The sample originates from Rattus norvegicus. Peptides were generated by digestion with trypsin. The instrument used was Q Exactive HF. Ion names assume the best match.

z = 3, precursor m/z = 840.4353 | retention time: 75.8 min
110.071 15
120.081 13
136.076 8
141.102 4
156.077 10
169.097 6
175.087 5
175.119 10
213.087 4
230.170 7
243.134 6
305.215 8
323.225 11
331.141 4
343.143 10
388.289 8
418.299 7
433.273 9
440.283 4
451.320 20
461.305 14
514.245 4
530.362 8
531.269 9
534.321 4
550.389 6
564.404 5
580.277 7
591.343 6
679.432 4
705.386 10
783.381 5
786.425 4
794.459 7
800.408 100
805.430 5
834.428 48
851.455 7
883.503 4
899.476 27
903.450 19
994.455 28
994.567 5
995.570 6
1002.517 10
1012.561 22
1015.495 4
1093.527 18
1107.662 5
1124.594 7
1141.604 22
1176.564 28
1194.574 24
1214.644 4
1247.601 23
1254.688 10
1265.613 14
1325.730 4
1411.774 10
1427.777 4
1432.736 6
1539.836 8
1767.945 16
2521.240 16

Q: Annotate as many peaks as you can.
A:
int PA-CO: 141.102
int PA: 169.097
y1+: 175.119
int IE: 243.134
intact tag: 305.215
b1+: 433.273
y5-NH3+: 514.245
y5+: 531.269
b2+: 534.321
b3+: 591.343
b4+: 705.386
y8-NH3+: 783.381
y8+: 800.408
b5+: 834.428
y9+: 899.476
b6+: 994.455
y10+: 1012.561
b7+: 1093.527
y11+: 1141.604
b8-H2O+: 1176.564
b8+: 1194.574
b9-H2O+: 1247.601
y12+: 1254.688
b9+: 1265.613
y13+: 1325.730

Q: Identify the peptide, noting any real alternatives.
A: (tmtpro)-QTGNEC(cam)VTAIEIVPATPAGMR (prob. 99%)

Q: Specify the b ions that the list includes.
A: b1, b2, b3, b4, b5, b6, b7, b8 and b9.

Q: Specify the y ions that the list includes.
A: y1, y5, y8, y9, y10, y11, y12 and y13.

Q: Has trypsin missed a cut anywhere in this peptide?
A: None.

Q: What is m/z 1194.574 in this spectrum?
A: m/z: 1194.574 | Ion: b8+ | Description: the first 8 residues (QTGNECVT), charge 1+